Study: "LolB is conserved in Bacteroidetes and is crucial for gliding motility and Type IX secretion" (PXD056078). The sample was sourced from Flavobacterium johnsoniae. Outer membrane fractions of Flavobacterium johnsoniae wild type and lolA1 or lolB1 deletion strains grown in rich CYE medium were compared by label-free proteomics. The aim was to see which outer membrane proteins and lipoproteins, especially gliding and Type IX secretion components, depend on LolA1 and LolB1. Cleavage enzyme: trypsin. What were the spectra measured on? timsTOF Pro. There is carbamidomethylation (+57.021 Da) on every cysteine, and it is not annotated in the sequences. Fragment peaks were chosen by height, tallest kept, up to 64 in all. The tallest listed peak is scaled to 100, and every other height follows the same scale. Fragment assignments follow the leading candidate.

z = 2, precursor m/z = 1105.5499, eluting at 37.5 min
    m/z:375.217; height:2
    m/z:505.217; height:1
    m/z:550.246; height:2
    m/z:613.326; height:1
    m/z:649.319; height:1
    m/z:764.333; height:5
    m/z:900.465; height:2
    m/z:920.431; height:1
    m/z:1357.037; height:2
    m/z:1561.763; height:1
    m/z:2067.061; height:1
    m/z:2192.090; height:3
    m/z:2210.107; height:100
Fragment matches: y3 +IDK = 375.217; y5 +HT = 613.326; y8 +STV = 900.465; y14 = 1561.763; b5 = 550.246; b6 +V = 649.319; b7 +D = 764.333; b9 +GV = 920.431
Leading candidate: TGVEYVDGVYNISTVHTIDK (90%)
Elemental formula: C98H152N24O34; Share of listed intensity explained: 12%; Bond coverage: 7 of 19; From protein: DUF1349 domain-containing protein (Fjoh_4481, A5FBD2); Protein positions: 107-126; Neutral mass: 2209.085 Da